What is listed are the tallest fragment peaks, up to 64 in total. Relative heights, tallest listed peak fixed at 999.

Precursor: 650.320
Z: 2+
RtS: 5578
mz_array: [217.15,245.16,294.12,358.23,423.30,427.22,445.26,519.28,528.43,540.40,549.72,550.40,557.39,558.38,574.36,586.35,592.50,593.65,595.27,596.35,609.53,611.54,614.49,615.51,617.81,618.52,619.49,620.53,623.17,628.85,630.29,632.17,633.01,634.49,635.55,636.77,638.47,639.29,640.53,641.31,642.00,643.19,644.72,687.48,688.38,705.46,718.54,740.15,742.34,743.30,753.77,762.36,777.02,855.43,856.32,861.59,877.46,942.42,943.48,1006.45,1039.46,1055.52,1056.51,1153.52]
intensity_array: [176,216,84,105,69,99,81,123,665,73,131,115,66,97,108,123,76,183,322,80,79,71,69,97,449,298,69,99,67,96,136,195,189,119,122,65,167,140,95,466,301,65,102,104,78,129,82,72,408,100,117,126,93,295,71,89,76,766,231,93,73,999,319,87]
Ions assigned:
294.12  y2 +FK
423.30  y3 +E
595.27  y5 +GD
742.34  y6 +M(ox)
855.43  y7 +L
942.42  y8 +S
1055.52  y9 +L
528.43  y9(2+)
245.16  b2 +LM
358.23  b3 +L
445.26  b4 +S
558.38  b5 +L
705.46  b6 +M(ox)
762.36  b7 +G
877.46  b8 +D
1006.45  b9 +E
1153.52  b10 +F
427.22  b4-18
540.40  b5-18
217.15  a2
641.31  p-18(2+)
596.35  y5 iso1
743.30  y6 iso1
856.32  y7 iso1
943.48  y8 iso1
1056.51  y9 iso1
Candidates:
1. LMLSLM(ox)GDEFK (prob. 0.99)
Elemental formula: C57H94N12O18S2 | Calculated monoisotopic mass: 1298.6250 Da | Organism: Homo sapiens | Measured neutral mass: 1298.625 Da

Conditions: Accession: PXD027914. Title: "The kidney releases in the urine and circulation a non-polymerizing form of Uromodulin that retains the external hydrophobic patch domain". The sample material stems from Homo sapiens. Sample conditions: method: Orbitrap Fusion Lumos, trypsin digest, CID. Digested with trypsin. Fragmentation | CID. Fragments were measured at unit resolution, so match them within 0.5 m/z.